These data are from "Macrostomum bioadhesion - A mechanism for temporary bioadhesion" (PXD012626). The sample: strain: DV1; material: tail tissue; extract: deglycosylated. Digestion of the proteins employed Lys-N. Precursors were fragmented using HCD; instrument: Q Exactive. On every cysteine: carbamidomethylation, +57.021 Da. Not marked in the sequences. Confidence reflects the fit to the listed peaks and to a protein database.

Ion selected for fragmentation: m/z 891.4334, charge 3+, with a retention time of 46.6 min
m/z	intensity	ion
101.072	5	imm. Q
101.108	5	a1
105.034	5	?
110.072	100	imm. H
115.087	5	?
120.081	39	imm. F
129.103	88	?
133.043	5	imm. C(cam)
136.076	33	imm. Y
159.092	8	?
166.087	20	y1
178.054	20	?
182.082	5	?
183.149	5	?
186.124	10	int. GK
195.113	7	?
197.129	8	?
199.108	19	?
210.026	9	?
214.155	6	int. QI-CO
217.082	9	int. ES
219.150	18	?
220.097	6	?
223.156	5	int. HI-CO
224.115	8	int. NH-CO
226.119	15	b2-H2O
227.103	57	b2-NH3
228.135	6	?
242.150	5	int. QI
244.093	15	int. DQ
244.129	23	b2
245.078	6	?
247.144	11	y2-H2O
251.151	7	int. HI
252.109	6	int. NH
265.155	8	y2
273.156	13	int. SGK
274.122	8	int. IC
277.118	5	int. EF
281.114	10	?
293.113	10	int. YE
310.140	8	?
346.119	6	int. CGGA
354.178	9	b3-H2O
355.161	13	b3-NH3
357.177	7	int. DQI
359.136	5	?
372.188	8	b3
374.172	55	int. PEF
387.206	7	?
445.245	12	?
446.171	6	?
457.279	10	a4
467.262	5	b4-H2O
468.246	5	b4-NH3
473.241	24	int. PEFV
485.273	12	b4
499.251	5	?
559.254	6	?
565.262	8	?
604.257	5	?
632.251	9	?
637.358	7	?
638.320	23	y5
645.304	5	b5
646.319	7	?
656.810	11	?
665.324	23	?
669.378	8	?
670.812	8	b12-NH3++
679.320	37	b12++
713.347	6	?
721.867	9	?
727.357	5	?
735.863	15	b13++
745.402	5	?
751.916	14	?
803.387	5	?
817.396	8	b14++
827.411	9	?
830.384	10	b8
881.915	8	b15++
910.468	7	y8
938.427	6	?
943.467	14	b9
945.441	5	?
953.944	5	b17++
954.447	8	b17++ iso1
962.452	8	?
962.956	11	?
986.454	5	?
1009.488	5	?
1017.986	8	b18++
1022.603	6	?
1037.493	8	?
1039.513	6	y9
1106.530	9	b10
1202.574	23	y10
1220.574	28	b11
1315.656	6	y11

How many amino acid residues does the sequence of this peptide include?
23 amino acid residues.

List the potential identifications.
{"KDQICGGALYNHIYESGKPEFVF": 0.99}

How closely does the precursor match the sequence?
m/z (calc) = 891.4320; error = +1.6 ppm.

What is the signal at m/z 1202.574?
m/z 1202.574 corresponds to y10, i.e. the last 10 residues (YESGKPEFVF), charge 1+.